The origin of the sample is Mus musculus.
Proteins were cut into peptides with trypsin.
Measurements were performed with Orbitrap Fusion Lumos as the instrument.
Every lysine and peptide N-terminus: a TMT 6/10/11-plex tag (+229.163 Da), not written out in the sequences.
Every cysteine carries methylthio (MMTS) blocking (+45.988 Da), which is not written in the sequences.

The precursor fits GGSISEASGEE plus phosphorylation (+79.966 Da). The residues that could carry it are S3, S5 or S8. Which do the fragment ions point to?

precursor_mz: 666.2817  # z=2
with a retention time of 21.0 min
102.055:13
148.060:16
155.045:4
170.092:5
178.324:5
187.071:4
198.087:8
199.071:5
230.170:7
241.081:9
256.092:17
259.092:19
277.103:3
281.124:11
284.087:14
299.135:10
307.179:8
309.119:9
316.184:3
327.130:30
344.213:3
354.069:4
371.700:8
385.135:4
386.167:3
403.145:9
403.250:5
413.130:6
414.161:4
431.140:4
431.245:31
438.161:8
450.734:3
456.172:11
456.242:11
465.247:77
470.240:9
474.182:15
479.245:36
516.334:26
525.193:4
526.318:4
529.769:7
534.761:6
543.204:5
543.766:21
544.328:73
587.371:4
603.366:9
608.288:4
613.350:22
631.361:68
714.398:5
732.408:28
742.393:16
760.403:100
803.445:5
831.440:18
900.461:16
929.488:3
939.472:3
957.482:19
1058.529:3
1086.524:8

S8 bears the modification, and the peptide is GGSISEAS[+79.9663]GEE. The modification must be on S8, not on S5, to fit b5 at 631.361, b6 at 760.403 and b7 at 831.440. The modification must be on S8, not on S3, to fit b4 at 544.328, b5 at 631.361 and b6 at 760.403.

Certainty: 0.99
Peak labels: 102.055 (Imm-E); 148.060 (y1); 187.071 (internal-GE); 230.170 (intact tag); 259.092 (y2-H2O); 277.103 (y2); 344.213 (b2); 354.069 (internal-S[+79.9663]GE); 403.145 (y4-H3PO4); 403.250 (a3); 431.245 (b3); 474.182 (y5-H3PO4); 516.334 (a4); 526.318 (b4-H2O); 544.328 (b4); 603.366 (a5); 613.350 (b5-H2O); 631.361 (b5); 732.408 (a6); 742.393 (b6-H2O); 760.403 (b6); 803.445 (a7); 831.440 (b7); 900.461 (b8-H3PO4); 957.482 (b9-H3PO4); 1086.524 (b10-H3PO4)